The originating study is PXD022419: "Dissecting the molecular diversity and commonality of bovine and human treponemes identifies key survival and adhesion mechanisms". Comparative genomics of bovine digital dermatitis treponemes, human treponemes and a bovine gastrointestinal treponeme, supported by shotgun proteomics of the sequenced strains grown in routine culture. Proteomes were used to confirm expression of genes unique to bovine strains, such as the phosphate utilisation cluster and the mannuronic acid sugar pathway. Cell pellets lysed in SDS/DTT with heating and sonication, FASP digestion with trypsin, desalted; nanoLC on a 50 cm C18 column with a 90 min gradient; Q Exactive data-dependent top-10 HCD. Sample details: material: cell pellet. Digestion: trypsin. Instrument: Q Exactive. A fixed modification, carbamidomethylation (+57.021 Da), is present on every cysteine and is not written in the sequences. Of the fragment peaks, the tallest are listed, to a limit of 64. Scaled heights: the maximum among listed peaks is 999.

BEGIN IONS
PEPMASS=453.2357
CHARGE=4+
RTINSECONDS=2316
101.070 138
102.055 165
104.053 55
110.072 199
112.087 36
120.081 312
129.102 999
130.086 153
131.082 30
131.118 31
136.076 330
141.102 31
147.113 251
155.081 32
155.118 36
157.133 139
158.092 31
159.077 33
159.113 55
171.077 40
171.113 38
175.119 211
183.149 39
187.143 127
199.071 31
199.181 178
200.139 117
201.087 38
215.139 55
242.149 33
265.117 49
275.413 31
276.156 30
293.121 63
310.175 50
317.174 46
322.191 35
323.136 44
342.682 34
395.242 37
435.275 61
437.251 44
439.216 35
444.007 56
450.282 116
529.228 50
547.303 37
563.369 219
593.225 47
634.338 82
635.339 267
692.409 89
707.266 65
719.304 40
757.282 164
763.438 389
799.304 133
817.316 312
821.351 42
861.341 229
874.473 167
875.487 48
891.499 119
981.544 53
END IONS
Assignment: VSKDDM(+15.99)NLQAELFRK
Confidence: fairly confident
Molecular formula: C77H128N22O26S | Precursor mass error: +2.5 ppm | Intensity explained: 46% | Precursor neutral mass: 1808.914 Da
Matched peaks: 101.070 [imm. Q] | 102.055 [imm. E] | 104.053 [imm. M] | 112.087 [imm. R-NH3] | 120.081 [imm. F] | 129.102 [y(1)-H2O] | 130.086 [y(1)-NH3] | 147.113 [y(1)] | 159.113 [a(2)] | 437.251 [y(7)-H2O^2] | 450.282 [y(3)] | 563.369 [y(4)] | 692.409 [y(5)] | 763.438 [y(6)] | 874.473 [y(7)-NH3] | 891.499 [y(7)]